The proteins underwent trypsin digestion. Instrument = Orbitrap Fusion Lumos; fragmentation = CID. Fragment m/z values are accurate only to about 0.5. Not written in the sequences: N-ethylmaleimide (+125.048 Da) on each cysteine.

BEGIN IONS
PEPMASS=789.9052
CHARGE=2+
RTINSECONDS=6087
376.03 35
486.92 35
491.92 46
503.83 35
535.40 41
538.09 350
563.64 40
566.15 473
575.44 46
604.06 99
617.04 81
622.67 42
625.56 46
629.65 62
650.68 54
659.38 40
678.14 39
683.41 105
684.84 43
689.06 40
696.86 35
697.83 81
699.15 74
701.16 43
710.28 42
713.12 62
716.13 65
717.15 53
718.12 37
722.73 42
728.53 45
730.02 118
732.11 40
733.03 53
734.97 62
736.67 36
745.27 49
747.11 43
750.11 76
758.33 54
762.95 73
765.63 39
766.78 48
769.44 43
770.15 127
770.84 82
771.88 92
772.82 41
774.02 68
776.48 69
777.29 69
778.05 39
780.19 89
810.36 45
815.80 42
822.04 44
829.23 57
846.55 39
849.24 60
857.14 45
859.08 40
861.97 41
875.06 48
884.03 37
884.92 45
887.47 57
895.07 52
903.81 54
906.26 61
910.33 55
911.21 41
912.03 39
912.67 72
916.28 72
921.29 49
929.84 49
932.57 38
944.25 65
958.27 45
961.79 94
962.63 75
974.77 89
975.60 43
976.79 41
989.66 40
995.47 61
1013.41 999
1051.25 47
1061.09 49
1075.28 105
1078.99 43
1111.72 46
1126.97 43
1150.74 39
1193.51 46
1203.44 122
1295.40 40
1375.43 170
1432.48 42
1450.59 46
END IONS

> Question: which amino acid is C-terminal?
Residue: lysine (K).

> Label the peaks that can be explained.
y4 376.03 | y6 617.04 | y7 730.02 | y8 916.28 | y9 1013.41 | y11(2+) 604.06 | b5 566.15 | b7 849.24 | b9 1075.28 | b10 1203.44 | b12 1375.43 | b13 1432.48 | y13-17 1450.59 | b8-18 944.25 | b9(2+) or a5 538.09

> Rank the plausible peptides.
{"[-17.0265]-QIFGHPWLLQGDGK": "99%"}

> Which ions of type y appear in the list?
y4, y6, y7, y8, y9 and y11.

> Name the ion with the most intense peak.
Assignment for m/z 1013.41: y9, i.e. the last 9 residues (PWLLQGDGK), charge 1+.

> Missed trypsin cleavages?
There are none.

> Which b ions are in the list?
b5, b7, b9, b10, b12 and b13.